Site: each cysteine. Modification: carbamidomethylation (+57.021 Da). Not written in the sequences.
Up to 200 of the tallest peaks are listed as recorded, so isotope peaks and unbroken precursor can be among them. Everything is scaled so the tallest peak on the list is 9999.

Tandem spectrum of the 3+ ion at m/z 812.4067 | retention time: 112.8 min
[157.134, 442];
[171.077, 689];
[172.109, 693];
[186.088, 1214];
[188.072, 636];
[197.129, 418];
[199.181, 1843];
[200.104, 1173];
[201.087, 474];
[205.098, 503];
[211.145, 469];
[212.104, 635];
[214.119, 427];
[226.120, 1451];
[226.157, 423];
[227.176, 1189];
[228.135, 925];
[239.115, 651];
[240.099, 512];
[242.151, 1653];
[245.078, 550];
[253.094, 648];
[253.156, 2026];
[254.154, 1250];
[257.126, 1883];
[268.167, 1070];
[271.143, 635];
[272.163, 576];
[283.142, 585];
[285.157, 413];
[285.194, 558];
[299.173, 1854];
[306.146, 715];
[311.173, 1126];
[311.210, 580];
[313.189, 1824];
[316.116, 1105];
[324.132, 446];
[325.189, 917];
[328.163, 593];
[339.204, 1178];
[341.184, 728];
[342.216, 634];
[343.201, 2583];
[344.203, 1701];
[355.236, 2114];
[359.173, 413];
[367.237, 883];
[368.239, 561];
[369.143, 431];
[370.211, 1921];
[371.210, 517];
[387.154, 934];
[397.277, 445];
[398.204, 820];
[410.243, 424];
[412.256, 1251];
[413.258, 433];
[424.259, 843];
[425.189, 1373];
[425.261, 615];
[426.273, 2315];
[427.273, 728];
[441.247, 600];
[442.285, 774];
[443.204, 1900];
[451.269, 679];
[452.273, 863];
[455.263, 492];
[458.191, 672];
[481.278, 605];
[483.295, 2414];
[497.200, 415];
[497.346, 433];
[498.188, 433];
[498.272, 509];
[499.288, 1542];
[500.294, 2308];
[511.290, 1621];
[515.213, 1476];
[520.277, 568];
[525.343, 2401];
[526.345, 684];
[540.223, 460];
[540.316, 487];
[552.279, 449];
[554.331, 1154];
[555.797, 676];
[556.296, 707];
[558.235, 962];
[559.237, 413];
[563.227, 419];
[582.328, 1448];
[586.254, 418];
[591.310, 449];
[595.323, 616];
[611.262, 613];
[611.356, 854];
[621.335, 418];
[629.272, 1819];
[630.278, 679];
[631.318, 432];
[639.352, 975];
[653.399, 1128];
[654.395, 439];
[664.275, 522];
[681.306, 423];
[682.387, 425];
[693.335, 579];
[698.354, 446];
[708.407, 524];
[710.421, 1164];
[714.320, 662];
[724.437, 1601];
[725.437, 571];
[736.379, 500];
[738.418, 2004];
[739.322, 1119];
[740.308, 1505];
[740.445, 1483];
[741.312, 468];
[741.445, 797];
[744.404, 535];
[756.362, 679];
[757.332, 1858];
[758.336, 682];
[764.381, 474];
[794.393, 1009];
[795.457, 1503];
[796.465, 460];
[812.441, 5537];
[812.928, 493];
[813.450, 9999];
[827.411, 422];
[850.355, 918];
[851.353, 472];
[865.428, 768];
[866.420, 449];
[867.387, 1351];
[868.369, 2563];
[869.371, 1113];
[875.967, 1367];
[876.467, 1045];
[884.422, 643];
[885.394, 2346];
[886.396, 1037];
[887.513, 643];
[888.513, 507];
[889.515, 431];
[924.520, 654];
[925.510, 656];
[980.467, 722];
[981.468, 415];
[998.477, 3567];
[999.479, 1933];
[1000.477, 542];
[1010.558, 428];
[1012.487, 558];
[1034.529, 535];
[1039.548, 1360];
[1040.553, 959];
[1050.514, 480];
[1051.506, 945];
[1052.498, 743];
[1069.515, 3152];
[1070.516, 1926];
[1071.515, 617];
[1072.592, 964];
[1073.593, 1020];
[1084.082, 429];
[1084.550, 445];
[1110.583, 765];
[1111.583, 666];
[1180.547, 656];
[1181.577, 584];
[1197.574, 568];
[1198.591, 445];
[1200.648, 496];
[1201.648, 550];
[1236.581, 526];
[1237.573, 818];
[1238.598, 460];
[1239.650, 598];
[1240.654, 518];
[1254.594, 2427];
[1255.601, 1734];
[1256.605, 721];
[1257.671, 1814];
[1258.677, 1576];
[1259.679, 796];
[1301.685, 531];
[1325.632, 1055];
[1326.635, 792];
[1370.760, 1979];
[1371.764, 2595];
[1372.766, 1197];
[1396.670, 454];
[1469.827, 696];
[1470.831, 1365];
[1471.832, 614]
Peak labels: 205.098 y1, 306.146 y2, 443.204 y3, 558.235 y4, 629.272 y5, 757.332 y6, 885.394 y7, 998.477 y8, 1069.515 y9, 1197.574 y10, 1254.594 y11, 1325.632 y12, 1396.670 y13, 227.176 b2, 355.236 b3, 426.273 b4, 525.343 b5, 653.399 b6, 724.437 b7, 924.520 b9, 1039.548 b10, 1110.583 b11, 540.223 y4-H2O, 611.262 y5-H2O, 739.322 y6-H2O, 740.308 y6-NH3, 867.387 y7-H2O, 868.369 y7-NH3, 980.467 y8-H2O, 1051.506 y9-H2O, 1180.547 y10-NH3, 1236.581 y11-H2O, 1237.573 y11-NH3, 199.181 a2, 497.346 a5, 200.104 AAG internal, 257.126 AGQ internal, 271.143 QAA internal, 299.173 QAV internal, 313.189 LQA internal, 316.116 AED internal, 324.132 ADH internal, 328.163 QQA internal, 370.211 LQQ internal, 387.154 AAED internal, 412.256 LQAV internal, 441.247 QALQ internal, 413.258 LQAV internal M+1, 427.273 b4 M+1, 526.345 b5 M+1, 559.237 y4 M+1, 630.278 y5 M+1, 725.437 b7 M+1, 741.312 y6-NH3 M+1, 758.336 y6 M+1, 869.371 y7-NH3 M+1, 886.396 y7 M+1, 981.468 y8-H2O M+1, 999.479 y8 M+1, 1000.477 y8 M+2, 1040.553 b10 M+1, 1070.516 y9 M+1, 1071.515 y9 M+2, 1111.583 b11 M+1, 1255.601 y11 M+1, 1256.605 y11 M+2, 1326.635 y12 M+1
Potential peptides:
- ILQAVQAAEDAAGQALQQADHTW, 0.99
Theoretical neutral mass: 2434.1877 Da
Error: +4.3 ppm
Explained intensity: 39%
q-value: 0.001
Source protein: Laminin subunit alpha-5 (LAMA5, O15230)
Peptide ends: one end was not made by the enzyme

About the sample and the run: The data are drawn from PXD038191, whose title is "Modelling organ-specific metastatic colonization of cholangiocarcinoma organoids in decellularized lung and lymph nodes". The material is from Homo sapiens. The sample: material: decellularized lung tissue. The proteins had been digested by trypsin. How were the spectra acquired? On Orbitrap Fusion Lumos, using HCD.